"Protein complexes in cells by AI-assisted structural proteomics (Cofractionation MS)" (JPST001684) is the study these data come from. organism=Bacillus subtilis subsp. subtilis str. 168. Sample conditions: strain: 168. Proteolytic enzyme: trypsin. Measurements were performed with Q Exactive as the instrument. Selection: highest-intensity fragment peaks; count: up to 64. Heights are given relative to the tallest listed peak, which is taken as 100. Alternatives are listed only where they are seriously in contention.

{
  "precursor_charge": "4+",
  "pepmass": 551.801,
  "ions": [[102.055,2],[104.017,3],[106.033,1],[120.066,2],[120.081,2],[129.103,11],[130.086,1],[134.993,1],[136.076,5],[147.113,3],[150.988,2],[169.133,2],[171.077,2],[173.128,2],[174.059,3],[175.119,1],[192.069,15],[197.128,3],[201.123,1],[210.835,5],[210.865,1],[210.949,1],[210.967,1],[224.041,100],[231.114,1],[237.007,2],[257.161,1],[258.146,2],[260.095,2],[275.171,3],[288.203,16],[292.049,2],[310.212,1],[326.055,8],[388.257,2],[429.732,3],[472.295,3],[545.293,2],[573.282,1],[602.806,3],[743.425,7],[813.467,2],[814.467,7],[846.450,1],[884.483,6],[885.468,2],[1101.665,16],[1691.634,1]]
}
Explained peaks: none
Putative peptide: unknown
Precursor neutral mass: 2203.175 Da